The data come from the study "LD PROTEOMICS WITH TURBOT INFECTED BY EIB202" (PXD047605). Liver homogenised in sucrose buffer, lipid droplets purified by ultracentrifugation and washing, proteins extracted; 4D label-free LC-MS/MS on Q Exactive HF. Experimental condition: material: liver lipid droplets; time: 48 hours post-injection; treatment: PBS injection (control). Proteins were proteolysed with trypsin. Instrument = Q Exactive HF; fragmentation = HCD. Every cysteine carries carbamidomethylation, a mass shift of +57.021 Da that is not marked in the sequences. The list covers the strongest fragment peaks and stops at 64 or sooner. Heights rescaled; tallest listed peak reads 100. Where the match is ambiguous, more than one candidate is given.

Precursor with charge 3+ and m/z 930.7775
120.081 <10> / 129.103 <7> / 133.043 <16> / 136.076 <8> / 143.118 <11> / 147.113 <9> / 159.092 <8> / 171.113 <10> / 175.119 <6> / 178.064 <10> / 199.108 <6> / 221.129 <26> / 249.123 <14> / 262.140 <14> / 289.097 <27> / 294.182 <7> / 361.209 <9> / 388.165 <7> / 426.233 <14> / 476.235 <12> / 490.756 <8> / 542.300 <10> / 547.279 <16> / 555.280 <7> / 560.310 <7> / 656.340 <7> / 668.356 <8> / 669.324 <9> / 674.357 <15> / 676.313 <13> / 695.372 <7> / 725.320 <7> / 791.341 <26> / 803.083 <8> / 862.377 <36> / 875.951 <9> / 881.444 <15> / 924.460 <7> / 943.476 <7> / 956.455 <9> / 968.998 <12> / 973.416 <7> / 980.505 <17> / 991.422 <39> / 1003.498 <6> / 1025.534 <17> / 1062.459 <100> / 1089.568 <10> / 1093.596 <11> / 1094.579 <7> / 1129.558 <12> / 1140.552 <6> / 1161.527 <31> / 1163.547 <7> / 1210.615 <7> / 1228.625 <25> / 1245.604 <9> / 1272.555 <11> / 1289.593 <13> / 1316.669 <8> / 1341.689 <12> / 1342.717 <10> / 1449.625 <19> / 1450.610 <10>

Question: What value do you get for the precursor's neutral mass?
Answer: 2789.311 Da; that is (m/z − 1.00728) times 3.

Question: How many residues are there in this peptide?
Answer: It contains 26 residues.

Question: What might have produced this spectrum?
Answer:
1. TFPTINPATGEVICQVAEADEADVDK - high, 99%

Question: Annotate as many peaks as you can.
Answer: 120.081 -> F immonium; 129.103 -> y1-18; 133.043 -> C(cam) immonium; 143.118 -> int. VA-28; 147.113 -> y1; 171.113 -> int. VA; 199.108 -> int. PT; 221.129 -> a2; 249.123 -> b2; 262.140 -> y2; 289.097 -> int. CQ; 361.209 -> y3; 388.165 -> int. CQV; 426.233 -> int. PTIN; 476.235 -> y4; 542.300 -> b5-18; 547.279 -> y5; 555.280 -> int. PATGEV; 560.310 -> b5; 656.340 -> b6-18; 674.357 -> b6; 676.313 -> y6; 725.320 -> y13^2+; 791.341 -> y7; 862.377 -> y8; 943.476 -> b9; 973.416 -> y9-18; 991.422 -> y9; 1062.459 -> y10; 1129.558 -> b11; 1161.527 -> y11; 1163.547 -> y22-18^2+; 1210.615 -> b12-18; 1228.625 -> b12; 1272.555 -> y12-17; 1289.593 -> y12; 1341.689 -> b13; 1449.625 -> y13

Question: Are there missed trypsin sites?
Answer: None were missed.

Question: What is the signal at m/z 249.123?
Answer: m/z 249.123 corresponds to b2, i.e. the first 2 residues (TF), charge 1+.